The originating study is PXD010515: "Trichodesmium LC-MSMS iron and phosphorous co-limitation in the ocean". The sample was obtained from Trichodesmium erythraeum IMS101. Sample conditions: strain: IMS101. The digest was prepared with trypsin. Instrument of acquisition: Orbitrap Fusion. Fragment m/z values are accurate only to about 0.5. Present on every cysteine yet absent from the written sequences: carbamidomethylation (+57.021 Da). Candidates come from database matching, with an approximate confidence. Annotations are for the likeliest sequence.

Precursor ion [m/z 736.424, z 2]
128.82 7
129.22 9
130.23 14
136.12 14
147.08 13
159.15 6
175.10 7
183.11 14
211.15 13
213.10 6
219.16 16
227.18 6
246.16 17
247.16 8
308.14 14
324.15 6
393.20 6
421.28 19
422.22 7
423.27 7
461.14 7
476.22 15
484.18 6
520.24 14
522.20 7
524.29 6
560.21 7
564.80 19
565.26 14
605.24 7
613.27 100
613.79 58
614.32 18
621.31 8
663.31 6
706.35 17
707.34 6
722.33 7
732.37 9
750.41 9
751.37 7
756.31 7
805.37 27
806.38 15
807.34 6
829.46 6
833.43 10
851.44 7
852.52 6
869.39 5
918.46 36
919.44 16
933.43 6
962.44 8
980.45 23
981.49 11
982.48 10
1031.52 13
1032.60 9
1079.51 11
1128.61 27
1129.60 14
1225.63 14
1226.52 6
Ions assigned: y1 = 147.08 | y2 = 246.16 | y4 = 476.22 | y5 = 605.24 | y6 = 706.35 | y7 = 805.37 | y8 = 918.46 | y9 = 1031.52 | y10 = 1128.61 | y10^2 = 564.80 | y11 = 1225.63 | y11^2 = 613.27 | b10-18 = 1079.51 | a2 = 219.16 | y6 M+1 = 707.34 | y7 M+1 = 806.38 | y8 M+1 = 919.44 | y9 M+1 = 1032.60 | y10 M+1 = 1129.60
Leading candidate: FVPPLIVTETEVK 99%
PTMs: none
Chemical formula: C70H114N14O20
Matched intensity: 46%
Bonds covered: 10 of 12
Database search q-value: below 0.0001
Protein's organism: Trichodesmium erythraeum
Neutral mass: 1470.833 Da
Stretches of unproven order: F1-V2, T10-E11